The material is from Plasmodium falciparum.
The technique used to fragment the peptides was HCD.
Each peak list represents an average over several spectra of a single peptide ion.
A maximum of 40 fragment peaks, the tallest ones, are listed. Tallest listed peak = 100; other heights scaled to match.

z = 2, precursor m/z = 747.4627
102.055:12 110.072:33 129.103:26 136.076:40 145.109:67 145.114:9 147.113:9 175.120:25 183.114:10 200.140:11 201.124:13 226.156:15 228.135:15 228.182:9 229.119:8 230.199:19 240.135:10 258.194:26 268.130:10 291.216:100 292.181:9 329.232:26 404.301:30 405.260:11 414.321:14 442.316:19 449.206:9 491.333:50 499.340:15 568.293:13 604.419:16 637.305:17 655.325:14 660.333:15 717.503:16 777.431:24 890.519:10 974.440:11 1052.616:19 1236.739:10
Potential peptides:
  (+144.10)-IALGYDLISLK(+144.10) (confidence 99%)
Molecular formula: C65[13C]6H120N14[15N]2O18
Calculated mass: 1492.9109 Da
Matched intensity: 66%
Bonds covered: 9 of 10
Residues the ladder does not order: Y5-D6
Fragment ions:
102.055 12 ?
110.072 33 ?
129.103 26 ?
136.076 40 Imm-Y
145.109 67 intact tag
145.114 9 ?
147.113 9 ?
175.120 25 ?
183.114 10 int. IS-H2O
200.140 11 ?
201.124 13 int. IS
226.156 15 ?
228.135 15 ?
228.182 9 ?
229.119 8 int. DL
230.199 19 a1
240.135 10 ?
258.194 26 b1
268.130 10 ?
291.216 100 y1
292.181 9 ?
329.232 26 b2
404.301 30 y2
405.260 11 ?
414.321 14 a3
442.316 19 b3
449.206 9 int. LGYD
491.333 50 y3
499.340 15 b4
568.293 13 ?
604.419 16 y4
637.305 17 ?
655.325 14 ?
660.333 15 ?
717.503 16 y5
777.431 24 b6
890.519 10 b7
974.440 11 ?
1052.616 19 y8
1236.739 10 y10